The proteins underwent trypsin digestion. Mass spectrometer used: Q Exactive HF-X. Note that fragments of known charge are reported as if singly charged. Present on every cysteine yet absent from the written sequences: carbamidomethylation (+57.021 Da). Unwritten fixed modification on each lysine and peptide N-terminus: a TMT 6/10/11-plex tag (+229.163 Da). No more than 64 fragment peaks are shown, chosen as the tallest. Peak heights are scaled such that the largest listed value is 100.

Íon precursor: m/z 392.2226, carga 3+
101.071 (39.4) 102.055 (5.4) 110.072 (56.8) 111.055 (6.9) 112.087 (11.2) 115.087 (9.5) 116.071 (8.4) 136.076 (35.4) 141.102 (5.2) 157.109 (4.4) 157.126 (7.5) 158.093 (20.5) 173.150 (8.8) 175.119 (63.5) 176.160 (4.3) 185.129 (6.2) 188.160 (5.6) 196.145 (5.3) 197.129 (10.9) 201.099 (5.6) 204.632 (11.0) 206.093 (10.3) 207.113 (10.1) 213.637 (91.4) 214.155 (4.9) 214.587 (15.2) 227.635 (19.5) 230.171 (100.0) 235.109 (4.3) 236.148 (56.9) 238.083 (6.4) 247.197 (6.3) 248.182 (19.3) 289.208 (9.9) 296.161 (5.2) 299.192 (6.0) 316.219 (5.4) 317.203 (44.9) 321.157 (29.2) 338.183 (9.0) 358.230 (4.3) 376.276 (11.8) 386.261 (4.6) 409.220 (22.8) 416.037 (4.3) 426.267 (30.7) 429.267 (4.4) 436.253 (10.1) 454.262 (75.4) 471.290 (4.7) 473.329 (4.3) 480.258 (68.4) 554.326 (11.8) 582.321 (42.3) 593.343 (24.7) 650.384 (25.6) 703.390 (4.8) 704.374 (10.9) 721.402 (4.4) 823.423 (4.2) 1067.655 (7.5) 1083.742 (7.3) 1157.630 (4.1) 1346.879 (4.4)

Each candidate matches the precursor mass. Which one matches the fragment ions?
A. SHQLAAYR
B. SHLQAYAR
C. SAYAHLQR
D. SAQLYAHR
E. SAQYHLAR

A
The counts of b and y ions that match are 10 for A, 7 for B, 2 for C, 2 for D and 2 for E.

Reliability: confident, 99%
What each peak is:
175.12: y(1)
338.18: y(2)
409.22: y(3)
480.26: y(4)
593.34: y(5)
721.40: y(6)
317.20: b(1)
454.26: b(2)
227.64: b(2)++
582.32: b(3)
157.11: y(1)-H2O
158.09: y(1)-NH3
321.16: y(2)-NH3
704.37: y(6)-NH3
436.25: b(2)-H2O
289.21: a(1)
426.27: a(2)
554.33: a(3)
185.13: int LA
207.11: int AY-CO
235.11: int AY
101.07: Imm-Q
110.07: Imm-H
112.09: Imm-R-NH3
136.08: Imm-Y
230.17: cleaved tag